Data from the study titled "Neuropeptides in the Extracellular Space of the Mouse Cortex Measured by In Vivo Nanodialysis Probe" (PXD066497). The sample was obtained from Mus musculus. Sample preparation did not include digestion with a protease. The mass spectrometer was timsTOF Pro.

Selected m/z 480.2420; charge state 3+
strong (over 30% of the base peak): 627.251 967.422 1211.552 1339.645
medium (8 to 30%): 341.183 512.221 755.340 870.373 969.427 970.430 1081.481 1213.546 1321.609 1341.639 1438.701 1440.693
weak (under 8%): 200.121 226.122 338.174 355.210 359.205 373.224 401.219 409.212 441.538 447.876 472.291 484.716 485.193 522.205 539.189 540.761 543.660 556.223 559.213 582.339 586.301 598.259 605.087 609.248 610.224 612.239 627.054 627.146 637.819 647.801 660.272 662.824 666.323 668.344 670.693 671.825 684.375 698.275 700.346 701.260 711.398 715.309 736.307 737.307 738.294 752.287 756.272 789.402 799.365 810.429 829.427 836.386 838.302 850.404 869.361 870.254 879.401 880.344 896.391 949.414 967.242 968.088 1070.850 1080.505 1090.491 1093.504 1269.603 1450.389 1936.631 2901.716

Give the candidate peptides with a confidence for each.
VKMLPDKDCRYA (confidence 0.99)

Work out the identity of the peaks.
b3 at 359.205 | KML internal at 373.224 | y3 at 409.212 | b4 at 472.291 | y4 at 512.221 | y9++ at 540.761 | PDKDC internal at 559.213 | y5-H2O at 609.248 | y5-NH3 at 610.224 | y5 at 627.251 | b11-H2O++ at 666.323 | b6 at 684.375 | PDKDCR internal at 715.309 | y6 at 755.340 | y7 at 870.373 | y8-H2O at 949.414 | y8 at 967.422 | y9 at 1080.505 | y10 at 1211.552 | y11-H2O at 1321.609 | y11 at 1339.645 | precursor at 1438.701

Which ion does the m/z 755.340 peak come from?
The peak at m/z 755.340 is y6: the last 6 residues (KDCRYA), charge 1+.